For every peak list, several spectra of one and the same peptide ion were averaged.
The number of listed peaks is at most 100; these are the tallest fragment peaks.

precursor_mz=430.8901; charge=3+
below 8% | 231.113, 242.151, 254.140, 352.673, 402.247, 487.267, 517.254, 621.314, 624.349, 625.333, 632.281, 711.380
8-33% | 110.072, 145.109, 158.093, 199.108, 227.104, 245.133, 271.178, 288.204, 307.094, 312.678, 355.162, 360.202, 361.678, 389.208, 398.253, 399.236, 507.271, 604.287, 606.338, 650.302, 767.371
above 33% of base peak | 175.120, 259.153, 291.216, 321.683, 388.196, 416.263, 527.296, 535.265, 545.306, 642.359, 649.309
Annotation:
642.359  y5
388.196  b2
416.263  y3
321.683  y5++
545.306  y4
649.309  b4
175.120  y1
535.265  b3
527.296  y4-H2O
259.153  b1
145.109  whole tag
312.678  y5-H2O++
360.202  a2
199.108  int. PE-CO
227.104  int. PE
158.093  y1-NH3
288.204  y2
507.271  a3
650.302  b4 iso1
355.162  int. PEQ
271.178  y2-NH3
399.236  y3-NH3
398.253  y3-H2O
625.333  y5-NH3
632.281  b4-NH3
624.349  y5-H2O
517.254  b3-H2O
621.314  a4
242.151  int. QL
Best match: [+144.1021]-NEFNPEQLR (prob. 0.99)
PTMs: an iTRAQ 4-plex tag on the N-terminus; Chemical formula: C53[13C]3H87N16[15N]O18; Matched intensity: 83%; Cleavages seen: 8 of 8; Order not shown by the fragments: none

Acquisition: Organism of origin: Plasmodium falciparum. Fragmentation by HCD.